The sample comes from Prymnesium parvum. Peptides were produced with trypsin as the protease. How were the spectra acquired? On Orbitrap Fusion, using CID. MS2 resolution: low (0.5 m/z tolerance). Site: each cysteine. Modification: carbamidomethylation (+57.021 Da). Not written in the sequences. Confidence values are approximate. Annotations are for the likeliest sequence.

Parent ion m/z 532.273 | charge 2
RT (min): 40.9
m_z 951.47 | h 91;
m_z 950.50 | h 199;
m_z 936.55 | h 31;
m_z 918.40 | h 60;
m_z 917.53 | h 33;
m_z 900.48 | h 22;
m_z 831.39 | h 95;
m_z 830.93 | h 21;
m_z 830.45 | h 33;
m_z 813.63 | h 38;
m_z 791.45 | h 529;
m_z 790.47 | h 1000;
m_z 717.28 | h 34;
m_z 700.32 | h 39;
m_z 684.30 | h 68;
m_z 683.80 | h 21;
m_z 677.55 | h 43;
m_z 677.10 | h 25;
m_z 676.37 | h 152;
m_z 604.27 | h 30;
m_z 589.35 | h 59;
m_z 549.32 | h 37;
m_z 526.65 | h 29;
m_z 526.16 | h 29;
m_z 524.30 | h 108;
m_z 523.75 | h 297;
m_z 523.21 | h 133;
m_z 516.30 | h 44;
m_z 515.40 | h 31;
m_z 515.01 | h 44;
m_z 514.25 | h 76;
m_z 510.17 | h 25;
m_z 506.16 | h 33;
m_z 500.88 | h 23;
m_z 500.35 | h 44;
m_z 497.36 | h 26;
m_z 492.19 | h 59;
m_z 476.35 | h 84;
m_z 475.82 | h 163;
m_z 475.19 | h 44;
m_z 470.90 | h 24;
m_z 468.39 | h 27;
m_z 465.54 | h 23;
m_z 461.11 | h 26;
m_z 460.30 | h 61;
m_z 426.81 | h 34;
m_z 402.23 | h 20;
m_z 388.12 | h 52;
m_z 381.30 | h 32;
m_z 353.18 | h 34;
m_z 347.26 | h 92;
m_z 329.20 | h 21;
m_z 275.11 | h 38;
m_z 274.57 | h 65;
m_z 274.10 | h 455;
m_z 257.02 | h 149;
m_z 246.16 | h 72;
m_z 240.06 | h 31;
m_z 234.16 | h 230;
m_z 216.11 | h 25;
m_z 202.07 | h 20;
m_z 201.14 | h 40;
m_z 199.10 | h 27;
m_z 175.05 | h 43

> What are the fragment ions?
y2 234.16
y3 347.26
y4 460.30
y5 589.35
y6 676.37
y7 790.47
y8 950.50
y8^2 475.82
b2 274.10
b3 388.12
b4 475.19
b5 604.27
b6 717.28
b7 830.45
b8 917.53
y2-18 216.11
y3-18 329.20
b6-17 700.32
b8-17 900.48
a2 246.16
parent-18^2 523.21
y4 iso1 461.11
y7 iso1 791.45
y8 iso1 951.47

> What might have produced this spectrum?
ICNSELLSK
Confidence: 0.99

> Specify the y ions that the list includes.
y2, y3, y4, y5, y6, y7 and y8.